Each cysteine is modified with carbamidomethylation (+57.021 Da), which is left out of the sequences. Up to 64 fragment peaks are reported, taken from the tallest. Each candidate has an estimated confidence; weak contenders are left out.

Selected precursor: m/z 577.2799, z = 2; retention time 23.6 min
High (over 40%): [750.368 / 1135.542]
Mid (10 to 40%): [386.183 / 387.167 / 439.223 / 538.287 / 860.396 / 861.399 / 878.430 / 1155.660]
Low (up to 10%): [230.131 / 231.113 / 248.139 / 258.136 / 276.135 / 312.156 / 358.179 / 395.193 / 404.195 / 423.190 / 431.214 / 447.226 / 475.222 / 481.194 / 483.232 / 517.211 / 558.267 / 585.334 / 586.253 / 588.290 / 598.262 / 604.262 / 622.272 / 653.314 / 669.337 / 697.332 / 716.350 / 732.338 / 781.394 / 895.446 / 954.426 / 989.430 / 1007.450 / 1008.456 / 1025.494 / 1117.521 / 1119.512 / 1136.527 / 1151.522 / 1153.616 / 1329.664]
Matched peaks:
ion	m/z
y3	439.223
y4	538.287
y5	653.314
y6	750.368
y7	878.430
y8	1025.494
b2	276.135
b3	404.195
b8	1007.450
y7-NH3	861.399
y8-NH3	1008.456
b3-H2O	386.183
b3-NH3	387.167
b4-H2O	483.232
b5-H2O	598.262
b6-H2O	697.332
b7-H2O	860.396
b8-H2O	989.430
a2	248.139
internal-PDV	312.156
internal-PDVY	475.222
internal-PDVYE	604.262
Peptide: QFQPDVYEK
Probability: 0.99
Other possibilities: none in contention
Elemental formula: C53H76N12O17
Theoretical neutral mass: 1152.5451 Da
Error: +0.1 ppm
Neutral mass: 1152.545 Da
Order not fixed by the main ion series: Y7-E8

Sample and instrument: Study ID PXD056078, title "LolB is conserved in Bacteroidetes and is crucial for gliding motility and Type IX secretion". Source organism: Flavobacterium johnsoniae. Outer membrane fractions of Flavobacterium johnsoniae wild type and lolA1 or lolB1 deletion strains grown in rich CYE medium were compared by label-free proteomics. The aim was to see which outer membrane proteins and lipoproteins, especially gliding and Type IX secretion components, depend on LolA1 and LolB1. Proteins were cut into peptides with trypsin. The experiment used timsTOF Pro as its mass spectrometer.